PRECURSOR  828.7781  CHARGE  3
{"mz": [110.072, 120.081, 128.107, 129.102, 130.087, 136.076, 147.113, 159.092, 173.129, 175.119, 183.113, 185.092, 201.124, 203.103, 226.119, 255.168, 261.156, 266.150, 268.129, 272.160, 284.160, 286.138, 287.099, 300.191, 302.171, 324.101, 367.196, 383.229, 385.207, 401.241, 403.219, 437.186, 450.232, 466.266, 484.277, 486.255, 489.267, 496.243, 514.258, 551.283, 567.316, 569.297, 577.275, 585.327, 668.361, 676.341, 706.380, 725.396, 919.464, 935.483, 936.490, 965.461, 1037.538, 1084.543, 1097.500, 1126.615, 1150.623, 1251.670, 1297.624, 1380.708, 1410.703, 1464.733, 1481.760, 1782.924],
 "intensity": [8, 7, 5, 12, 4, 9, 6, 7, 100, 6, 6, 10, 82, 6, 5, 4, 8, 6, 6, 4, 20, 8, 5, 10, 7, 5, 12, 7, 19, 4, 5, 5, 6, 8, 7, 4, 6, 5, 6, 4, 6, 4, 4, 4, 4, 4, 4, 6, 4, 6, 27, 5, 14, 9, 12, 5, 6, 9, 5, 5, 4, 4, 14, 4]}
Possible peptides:
1. TVVTTTVTTVTETLTPNHVEVNK [0.99]
Mods: none | Chemical formula: C107H182N28O39 | Precursor mass error: +0.2 ppm | Precursor neutral mass: 2483.312 Da
Interpreted peaks:
y1 147.113
y2 261.156
y4 489.267
y6 725.396
y8 936.490
y9 1037.538
y10 1150.623
y11 1251.670
y12 1380.708
y13 1481.760
y16 1782.924
b2 201.124
b3 300.191
b4 401.241
y1-H2O 129.102
y1-NH3 130.087
y8-NH3 919.464
y13-NH3 1464.733
b2-H2O 183.113
b4-H2O 383.229
b5-H2O 484.277
b6-H2O 585.327
a2 173.129
int. TT-H2O 185.092
int. TT 203.103
int. VTT-H2O 284.160
int. VTT 302.171
int. VTTT 403.219
int. PNHVE 577.275
int. PNHVEV 676.341
imm(H) 110.072

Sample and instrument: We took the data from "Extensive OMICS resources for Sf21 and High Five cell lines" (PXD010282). Species in the dataset: Spodoptera frugiperda and Trichoplusia ni. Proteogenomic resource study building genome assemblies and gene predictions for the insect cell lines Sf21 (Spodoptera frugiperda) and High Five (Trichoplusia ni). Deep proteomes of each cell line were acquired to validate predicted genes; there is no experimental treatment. The sample: strain: Sf21; material: cells; extract: tryptic peptides, high pH reversed-phase prefractionated; method: MaxQuant Andromeda peak list, HCD FTMS. Protease: trypsin. These are deconvoluted peaks, so an ion of higher charge, the precursor included, can appear at its 1+ m/z.